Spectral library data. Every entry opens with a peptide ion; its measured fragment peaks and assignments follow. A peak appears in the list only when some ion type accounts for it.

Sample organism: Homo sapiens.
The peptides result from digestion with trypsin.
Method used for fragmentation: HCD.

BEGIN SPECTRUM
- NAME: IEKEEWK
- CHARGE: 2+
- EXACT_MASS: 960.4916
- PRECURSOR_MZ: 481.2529
m/z (Th);Int.;assignment
129.103;39;y1-H2O
130.087;12;y1-NH3
147.113;19;y1
159.092;5;immonium W
215.139;58;a2
240.135;12;internal EK-H2O
243.134;34;b2
258.145;5;internal EK
333.193;38;y2
351.677;6;y5-NH3++
360.191;18;y5++
387.187;8;internal EKE
415.706;19;y6-H2O++
424.711;12;y6++
444.227;9;y3-H2O
462.238;9;y3
500.274;6;b4
573.269;12;y4-H2O
591.277;31;y4
629.316;12;b5
701.361;7;y5-H2O
719.373;100;y5
815.391;3;b6
830.403;12;y6-H2O
848.416;76;y6
END SPECTRUM
How sure: secure, 99%